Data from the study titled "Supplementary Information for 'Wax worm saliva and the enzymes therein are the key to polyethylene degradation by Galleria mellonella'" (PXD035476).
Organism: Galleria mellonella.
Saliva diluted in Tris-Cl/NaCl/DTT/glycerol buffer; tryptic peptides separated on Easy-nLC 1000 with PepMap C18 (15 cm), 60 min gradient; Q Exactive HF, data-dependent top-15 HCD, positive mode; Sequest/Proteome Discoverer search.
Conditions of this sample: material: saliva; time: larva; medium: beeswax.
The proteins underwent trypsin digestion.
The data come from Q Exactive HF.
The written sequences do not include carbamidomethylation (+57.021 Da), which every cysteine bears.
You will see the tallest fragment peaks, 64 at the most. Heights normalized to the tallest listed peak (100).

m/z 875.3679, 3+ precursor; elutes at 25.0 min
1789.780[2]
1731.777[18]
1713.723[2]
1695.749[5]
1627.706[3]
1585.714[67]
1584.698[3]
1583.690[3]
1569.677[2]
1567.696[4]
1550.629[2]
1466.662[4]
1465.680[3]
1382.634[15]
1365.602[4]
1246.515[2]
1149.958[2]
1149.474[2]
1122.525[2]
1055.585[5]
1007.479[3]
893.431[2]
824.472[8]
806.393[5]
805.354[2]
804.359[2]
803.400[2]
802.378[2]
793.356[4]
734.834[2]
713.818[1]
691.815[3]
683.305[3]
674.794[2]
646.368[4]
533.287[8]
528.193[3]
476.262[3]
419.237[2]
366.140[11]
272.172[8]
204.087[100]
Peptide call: FNNNSCLGGFPR with an N-glycan of composition HexNAc3Hex3Fuc1 (+1241.454 Da); the site is not settled (good, 90%)
Measured neutral mass: 2623.082 Da
Fragment ions: 204.087 HexNAc oxonium, 272.172 y2, 366.140 HexHexNAc oxonium, 419.237 y3, 476.262 y4, 528.193 Hex2HexNAc oxonium, 533.287 y5, 646.368 y6, 691.815 Y0++, 793.356 Y1++, 806.393 y7, 893.431 y8, 1007.479 y9, 1382.634 Y0, 1585.714 Y1, 1731.777 Y1+Fuc